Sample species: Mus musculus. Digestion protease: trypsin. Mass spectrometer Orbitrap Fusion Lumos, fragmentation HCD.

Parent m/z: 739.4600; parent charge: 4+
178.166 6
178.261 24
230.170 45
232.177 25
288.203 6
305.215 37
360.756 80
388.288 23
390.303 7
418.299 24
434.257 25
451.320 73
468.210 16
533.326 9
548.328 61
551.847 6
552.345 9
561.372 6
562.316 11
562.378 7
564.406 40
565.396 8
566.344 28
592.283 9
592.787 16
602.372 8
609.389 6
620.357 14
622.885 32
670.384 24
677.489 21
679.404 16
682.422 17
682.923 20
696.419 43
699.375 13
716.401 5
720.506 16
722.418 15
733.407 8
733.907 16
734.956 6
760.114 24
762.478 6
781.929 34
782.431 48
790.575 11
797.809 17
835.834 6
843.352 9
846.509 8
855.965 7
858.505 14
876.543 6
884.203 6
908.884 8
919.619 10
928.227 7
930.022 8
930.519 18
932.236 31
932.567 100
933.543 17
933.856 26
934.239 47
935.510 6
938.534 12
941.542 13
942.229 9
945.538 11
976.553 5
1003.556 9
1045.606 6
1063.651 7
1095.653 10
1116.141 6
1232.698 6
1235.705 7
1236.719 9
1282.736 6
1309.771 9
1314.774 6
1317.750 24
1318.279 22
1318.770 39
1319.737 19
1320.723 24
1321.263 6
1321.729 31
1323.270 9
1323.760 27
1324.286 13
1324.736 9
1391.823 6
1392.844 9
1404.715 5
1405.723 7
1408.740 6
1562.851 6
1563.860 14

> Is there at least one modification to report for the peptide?
Yes, the peptide has a TMTpro tag on the N-terminus, a TMTpro tag on K4, a TMTpro tag on K9 and a TMTpro tag on K15.

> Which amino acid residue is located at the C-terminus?
Lysine, written K.

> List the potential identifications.
[TMTpro]-LHDK[TMTpro]TGVEK[TMTpro]DEIILK[TMTpro] [99%]

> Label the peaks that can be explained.
451.320 (y1) | 564.406 (y2) | 305.215 (tag ion) | 760.114 (b12^3+) | 670.384 (b3) | 418.299 (b1) | 677.489 (y3) | 797.809 (b13^3+) | 679.404 (b10^3+) | 722.418 (b11^3+) | 790.575 (y4) | 919.619 (y5) | 846.509 (y14^3+) | 602.372 (b5^2+) | 390.303 (a1) | 734.956 (p-H2O^4+) | 551.847 (b4^2+) | 876.543 (y10^2+) | 762.478 (y12^3+)
Likely co-fragmented peptide: [TMTpro]-EQHK[TMTpro]LFPPSADYPDLRK[TMTpro] (4+, m/z 739.17): 562.316 (b2) | 699.375 (b3) | 720.506 (y3) | 1095.653 (y6) | 1391.823 (b6) | 1562.851 (y11)